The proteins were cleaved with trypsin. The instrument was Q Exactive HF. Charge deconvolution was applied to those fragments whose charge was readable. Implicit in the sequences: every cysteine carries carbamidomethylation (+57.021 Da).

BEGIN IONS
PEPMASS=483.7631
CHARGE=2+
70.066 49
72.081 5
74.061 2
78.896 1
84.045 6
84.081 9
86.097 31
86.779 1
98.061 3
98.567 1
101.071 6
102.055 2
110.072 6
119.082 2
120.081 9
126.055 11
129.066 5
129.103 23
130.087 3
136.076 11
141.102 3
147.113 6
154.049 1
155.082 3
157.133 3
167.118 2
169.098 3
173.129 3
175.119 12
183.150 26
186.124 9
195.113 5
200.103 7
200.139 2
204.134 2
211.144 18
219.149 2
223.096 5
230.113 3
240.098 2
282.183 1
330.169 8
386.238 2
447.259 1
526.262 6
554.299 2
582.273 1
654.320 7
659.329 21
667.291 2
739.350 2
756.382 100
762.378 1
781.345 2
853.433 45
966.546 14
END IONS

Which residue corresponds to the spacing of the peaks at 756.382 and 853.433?
Observed 97.051, residue mass 97.053, matched to proline (P).

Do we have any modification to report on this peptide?
No, there is none to report.

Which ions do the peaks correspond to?
70.066	imm P
72.081	imm V
84.045	imm Q-NH3
86.097	imm L/I
101.071	imm Q
167.118	int(PP-CO)
175.119	y1
183.150	a2
195.113	int(PP)
211.144	b2
330.169	y5(2+)
582.273	int(PPQCV)
659.329	y5
739.350	y6-NH3
756.382	y6
853.433	y7

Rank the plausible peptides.
  IPPPQCVR | 85%
  anything else | 15%

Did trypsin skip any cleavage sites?
None were missed.

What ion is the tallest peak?
The peak at m/z 756.382 is assigned to y6, which represents the last 6 residues (PPQCVR), charge 1+.

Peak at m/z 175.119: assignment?
The identity of the m/z 175.119 peak is y1: the last residue (R), charge 1+.

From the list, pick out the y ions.
y1, y5, y6 and y7.